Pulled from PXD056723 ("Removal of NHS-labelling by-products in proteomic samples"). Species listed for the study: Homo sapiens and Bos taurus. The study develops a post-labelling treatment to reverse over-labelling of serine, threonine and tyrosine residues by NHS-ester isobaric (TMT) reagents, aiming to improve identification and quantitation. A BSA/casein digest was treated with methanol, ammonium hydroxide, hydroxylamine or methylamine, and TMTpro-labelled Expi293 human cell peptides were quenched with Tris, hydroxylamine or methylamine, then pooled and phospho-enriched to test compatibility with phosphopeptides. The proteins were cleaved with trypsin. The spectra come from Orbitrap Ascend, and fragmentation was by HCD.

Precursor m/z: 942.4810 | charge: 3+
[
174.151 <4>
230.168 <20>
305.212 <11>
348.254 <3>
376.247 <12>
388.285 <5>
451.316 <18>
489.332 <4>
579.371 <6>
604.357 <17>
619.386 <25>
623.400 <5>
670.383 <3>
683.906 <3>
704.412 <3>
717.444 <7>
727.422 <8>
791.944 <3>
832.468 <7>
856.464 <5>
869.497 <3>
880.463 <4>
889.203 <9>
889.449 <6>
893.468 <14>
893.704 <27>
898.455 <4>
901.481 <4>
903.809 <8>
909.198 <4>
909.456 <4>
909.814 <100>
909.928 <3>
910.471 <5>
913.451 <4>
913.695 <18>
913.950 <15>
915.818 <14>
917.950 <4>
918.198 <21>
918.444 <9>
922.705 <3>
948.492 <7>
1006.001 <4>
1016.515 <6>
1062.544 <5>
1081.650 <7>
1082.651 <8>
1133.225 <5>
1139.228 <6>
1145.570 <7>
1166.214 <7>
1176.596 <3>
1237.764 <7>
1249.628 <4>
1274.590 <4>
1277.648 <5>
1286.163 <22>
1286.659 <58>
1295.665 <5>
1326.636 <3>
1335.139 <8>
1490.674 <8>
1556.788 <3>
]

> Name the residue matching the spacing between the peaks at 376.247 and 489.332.
The gap amounts to 113.085; the matching residue is leucine or isoleucine (L/I) at residue mass 113.084.

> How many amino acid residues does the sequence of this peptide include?
It contains 16 residues.

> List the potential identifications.
(tmtpro)-ALDIDS(ph)DEESEPK(tmtpro)EQK(tmtpro) (confidence 99%)

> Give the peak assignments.
451.316 y1; 579.371 y2; 1237.764 y5; 619.386 y5^2; 683.906 y6^2; 727.422 y7^2; 791.944 y8^2; 856.464 y9^2; 376.247 b1; 489.332 b2; 604.357 b3; 717.444 b4; 832.468 b5; 948.492 y11-H3PO4^2; 1006.001 y12-H3PO4^2; 1062.544 y13-H3PO4^2; 1176.596 y15-H3PO4^2; 901.481 b6-H3PO4; 1016.515 b7-H3PO4; 1274.590 b9-H3PO4; 1490.674 b11-H3PO4; 348.254 a1; 909.814 prec-H3PO4^3; 305.212 intact tag